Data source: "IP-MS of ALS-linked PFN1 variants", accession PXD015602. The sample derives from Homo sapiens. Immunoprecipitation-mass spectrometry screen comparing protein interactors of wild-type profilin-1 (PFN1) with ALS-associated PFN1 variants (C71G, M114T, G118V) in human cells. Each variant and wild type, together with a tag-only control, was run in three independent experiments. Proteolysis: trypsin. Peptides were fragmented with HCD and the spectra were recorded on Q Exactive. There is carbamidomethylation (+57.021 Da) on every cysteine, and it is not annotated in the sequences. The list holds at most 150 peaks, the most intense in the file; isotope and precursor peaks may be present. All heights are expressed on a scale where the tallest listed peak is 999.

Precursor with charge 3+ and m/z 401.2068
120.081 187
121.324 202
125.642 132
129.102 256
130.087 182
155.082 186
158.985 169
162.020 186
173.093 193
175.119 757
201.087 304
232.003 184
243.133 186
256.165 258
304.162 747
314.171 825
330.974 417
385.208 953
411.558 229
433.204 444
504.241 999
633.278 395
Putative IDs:
#1 LEAAIAEAEER (99%)
Elemental formula: C50H84N14O20
Share of listed intensity explained: 72%
Bonds covered: 8 of 10
Organism: Homo sapiens
Identified fragments: internal-EA-CO 173.093, y1 175.119, internal-EA 201.087, b2 243.133, internal-AAI 256.165, y2 304.162, b3 314.171, b4 385.208, y3 433.204, y4 504.241, y5 633.278